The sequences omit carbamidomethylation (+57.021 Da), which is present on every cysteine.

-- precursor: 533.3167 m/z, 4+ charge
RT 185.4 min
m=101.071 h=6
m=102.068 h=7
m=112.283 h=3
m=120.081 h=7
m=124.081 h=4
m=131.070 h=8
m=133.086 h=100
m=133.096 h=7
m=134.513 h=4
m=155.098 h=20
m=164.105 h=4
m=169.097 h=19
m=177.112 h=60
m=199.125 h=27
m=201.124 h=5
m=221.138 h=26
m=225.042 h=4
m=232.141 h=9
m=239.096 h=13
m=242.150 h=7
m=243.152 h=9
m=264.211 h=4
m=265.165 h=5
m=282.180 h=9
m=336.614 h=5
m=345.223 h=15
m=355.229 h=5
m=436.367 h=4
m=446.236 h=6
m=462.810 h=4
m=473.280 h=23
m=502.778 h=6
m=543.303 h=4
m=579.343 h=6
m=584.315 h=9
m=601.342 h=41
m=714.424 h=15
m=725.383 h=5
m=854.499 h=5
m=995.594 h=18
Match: QIIQQNPSLLPALLQQIGR
Conf.: 99%
Other possibilities: none found
Chemical formula: C95H164N28O27
Calculated monoisotopic mass: 2129.2321 Da
Precursor error: +2.6 ppm
Intensity explained: 30%
Protein: UV excision repair protein RAD23 homolog B (RAD23B, P54727)
Residues: 290-308
Species: Homo sapiens
Neutral mass: 2129.238 Da
Marked peaks:
m=101.071 h=6 (a1)
m=102.068 h=7 (?)
m=112.283 h=3 (?)
m=120.081 h=7 (?)
m=124.081 h=4 (?)
m=131.070 h=8 (?)
m=133.086 h=100 (?)
m=133.096 h=7 (?)
m=134.513 h=4 (?)
m=155.098 h=20 (?)
m=164.105 h=4 (?)
m=169.097 h=19 (?)
m=177.112 h=60 (?)
m=199.125 h=27 (?)
m=201.124 h=5 (?)
m=221.138 h=26 (?)
m=225.042 h=4 (?)
m=232.141 h=9 (y2)
m=239.096 h=13 (?)
m=242.150 h=7 (b2)
m=243.152 h=9 (?)
m=264.211 h=4 (?)
m=265.165 h=5 (?)
m=282.180 h=9 (internal LPA)
m=336.614 h=5 (?)
m=345.223 h=15 (y3)
m=355.229 h=5 (b3)
m=436.367 h=4 (?)
m=446.236 h=6 (?)
m=462.810 h=4 (?)
m=473.280 h=23 (y4)
m=502.778 h=6 (?)
m=543.303 h=4 (?)
m=579.343 h=6 (?)
m=584.315 h=9 (y5-NH3)
m=601.342 h=41 (y5)
m=714.424 h=15 (y6)
m=725.383 h=5 (b6)
m=854.499 h=5 (?)
m=995.594 h=18 (y9)

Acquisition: Taxonomy: Homo sapiens. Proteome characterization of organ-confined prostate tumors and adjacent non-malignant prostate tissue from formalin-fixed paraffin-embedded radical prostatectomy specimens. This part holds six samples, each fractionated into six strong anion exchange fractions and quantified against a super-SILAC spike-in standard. Sample details: material: prostate tissue, FFPE radical prostatectomy; extract: whole cell protein extract, FASP digest; method: super-SILAC spike-in, SAX fractionation, Q Exactive. The protein sample was treated with trypsin for digestion. Note that fragmentation was by HCD.